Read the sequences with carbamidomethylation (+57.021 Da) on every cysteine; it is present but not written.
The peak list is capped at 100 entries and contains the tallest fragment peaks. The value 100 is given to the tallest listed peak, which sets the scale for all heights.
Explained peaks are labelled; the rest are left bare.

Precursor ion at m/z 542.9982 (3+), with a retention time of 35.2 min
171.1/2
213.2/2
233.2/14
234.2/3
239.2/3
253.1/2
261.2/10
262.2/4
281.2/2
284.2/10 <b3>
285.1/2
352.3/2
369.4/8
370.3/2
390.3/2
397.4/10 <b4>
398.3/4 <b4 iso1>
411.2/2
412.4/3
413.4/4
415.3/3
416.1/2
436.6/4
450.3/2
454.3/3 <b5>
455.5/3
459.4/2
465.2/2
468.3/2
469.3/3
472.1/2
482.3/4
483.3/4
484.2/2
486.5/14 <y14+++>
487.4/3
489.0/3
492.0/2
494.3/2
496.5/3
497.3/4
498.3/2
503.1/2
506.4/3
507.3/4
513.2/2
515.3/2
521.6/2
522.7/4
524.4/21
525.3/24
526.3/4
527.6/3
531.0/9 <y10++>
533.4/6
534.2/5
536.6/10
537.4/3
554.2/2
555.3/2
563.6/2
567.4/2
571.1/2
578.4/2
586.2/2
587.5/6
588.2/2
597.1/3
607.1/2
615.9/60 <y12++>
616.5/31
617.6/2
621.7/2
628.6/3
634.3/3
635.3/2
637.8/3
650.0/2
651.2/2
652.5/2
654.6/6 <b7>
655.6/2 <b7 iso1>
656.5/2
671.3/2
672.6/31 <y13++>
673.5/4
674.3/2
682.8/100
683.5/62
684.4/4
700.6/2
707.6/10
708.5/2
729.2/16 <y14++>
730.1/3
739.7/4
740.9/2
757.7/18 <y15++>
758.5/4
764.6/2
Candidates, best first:
  LGLLGLSNTLAIEGKK (99%)
Monoisotopic mass: 1625.9716 Da
Bonds covered: 7 of 15
Stretches of unproven order: N8-K16

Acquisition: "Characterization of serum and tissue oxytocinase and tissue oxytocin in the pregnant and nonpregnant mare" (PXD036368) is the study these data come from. organism=Equus caballus. Digestion of the proteins employed trypsin. Acquired on Orbitrap Fusion. Low-resolution MS/MS; allow 0.5 m/z on fragment masses.